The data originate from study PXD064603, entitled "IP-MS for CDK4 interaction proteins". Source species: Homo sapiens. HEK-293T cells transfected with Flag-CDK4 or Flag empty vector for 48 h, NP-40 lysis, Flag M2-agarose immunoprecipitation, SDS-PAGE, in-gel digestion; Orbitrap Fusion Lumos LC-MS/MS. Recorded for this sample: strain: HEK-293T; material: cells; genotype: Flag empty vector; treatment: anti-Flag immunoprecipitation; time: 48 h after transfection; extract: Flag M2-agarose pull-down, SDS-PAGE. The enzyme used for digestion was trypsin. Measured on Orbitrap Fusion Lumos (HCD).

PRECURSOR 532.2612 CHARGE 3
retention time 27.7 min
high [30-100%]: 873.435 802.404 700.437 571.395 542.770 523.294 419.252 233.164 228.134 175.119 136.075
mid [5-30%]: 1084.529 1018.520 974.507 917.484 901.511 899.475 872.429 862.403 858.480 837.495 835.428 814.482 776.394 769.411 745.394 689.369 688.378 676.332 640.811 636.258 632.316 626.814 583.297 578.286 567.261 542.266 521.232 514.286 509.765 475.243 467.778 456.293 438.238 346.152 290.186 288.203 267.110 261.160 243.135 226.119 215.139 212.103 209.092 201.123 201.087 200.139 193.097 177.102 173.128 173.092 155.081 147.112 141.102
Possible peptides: {"DKADFC[Carbamidomethyl]IIH[Carbamidomethyl]YAGK": "75%"}
Neutral mass: 1593.762 Da
Peak annotations: 147.112 y1, 438.238 y4, 632.316 y5, 745.394 y6, 858.480 y7, 1018.520 y8, 509.765 y8(2+), 583.297 y9(2+), 640.811 y10(2+), 676.332 y11(2+), 226.119 b2-18, 136.075 Imm-Y